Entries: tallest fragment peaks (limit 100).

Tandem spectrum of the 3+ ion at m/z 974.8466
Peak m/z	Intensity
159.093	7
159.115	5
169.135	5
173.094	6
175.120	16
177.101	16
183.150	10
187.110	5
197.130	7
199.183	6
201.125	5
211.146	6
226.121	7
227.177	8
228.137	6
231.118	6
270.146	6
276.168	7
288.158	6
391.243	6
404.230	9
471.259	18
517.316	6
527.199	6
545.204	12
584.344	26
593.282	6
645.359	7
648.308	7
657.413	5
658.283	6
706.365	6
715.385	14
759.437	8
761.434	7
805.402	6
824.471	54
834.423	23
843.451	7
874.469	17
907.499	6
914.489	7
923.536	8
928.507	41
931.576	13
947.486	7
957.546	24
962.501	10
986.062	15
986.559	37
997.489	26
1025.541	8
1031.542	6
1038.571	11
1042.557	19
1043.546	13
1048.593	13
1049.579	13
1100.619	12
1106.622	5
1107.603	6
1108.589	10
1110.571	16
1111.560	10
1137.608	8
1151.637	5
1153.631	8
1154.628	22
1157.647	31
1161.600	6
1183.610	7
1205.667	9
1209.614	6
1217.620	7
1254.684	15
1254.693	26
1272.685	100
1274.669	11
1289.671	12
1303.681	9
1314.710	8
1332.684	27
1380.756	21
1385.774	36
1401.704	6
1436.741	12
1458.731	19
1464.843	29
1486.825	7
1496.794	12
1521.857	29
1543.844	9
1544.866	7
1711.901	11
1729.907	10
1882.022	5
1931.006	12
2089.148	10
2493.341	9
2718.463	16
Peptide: [+57.0215]-FPQYLQYLYQGPIVLNPWDQVKR (confidence 0.80)
Assigned peaks: 159.093 [W immonium] | 175.120 [y1] | 177.101 [a1] | 471.259 [internal DQVK] | 593.282 [b4] | 645.359 [y5] | 706.365 [b5] | 761.434 [y13^2] | 834.423 [b6] | 874.469 [y21^3] | 928.507 [y7] | 997.489 [b7] | 1025.541 [y8-NH3] | 1042.557 [y8] | 1110.571 [b8] | 1137.608 [y9-H2O] | 1254.693 [y10] | 1401.704 [b10] | 1458.731 [b11] | 1464.843 [y12] | 1521.857 [y13] | 2089.148 [y17] | 2493.341 [y20] | 2718.463 [y22]

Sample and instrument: The biological material was derived from Homo sapiens. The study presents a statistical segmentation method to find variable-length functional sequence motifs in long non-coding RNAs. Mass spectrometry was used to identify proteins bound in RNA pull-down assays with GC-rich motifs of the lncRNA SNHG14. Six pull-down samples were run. The proteins were cleaved with trypsin. The instrument in this experiment was Orbitrap Exploris 480. The peak lists were processed by MaxQuant, which moves fragments of known charge to their 1+ m/z.